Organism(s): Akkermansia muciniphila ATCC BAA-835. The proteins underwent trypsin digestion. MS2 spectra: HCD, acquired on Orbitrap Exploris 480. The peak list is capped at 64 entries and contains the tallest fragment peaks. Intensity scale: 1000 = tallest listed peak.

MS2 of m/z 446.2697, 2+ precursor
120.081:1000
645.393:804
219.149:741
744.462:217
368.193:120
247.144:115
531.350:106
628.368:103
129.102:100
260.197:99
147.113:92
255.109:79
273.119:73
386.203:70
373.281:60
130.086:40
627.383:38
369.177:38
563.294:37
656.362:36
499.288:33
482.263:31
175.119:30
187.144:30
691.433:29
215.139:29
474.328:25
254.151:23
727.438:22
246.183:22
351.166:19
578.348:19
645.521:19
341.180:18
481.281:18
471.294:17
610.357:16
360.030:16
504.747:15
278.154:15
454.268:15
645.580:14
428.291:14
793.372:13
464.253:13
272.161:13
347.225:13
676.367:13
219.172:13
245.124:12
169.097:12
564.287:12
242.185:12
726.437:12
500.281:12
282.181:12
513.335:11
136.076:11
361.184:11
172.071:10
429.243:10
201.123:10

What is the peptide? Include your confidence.
FVNGTLLK, 0.99

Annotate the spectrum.
imm. F at 120.081; y1-H2O at 129.102; y1-NH3 at 130.086; y1 at 147.113; internal NG at 172.071; internal TL-CO at 187.144; internal TL at 215.139; a2 at 219.149; y2-H2O at 242.185; b2 at 247.144; internal GTL-H2O at 254.151; internal NGT-H2O at 255.109; y2 at 260.197; internal GTL at 272.161; internal NGT at 273.119; b3 at 361.184; y3 at 373.281; internal NGTL at 386.203; y4 at 474.328; y5-H2O at 513.335; y5 at 531.350; y6-H2O at 627.383; y6-NH3 at 628.368; y6 at 645.393; y7-NH3 at 727.438; y7 at 744.462

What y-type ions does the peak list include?
y1, y2, y3, y4, y5, y6 and y7.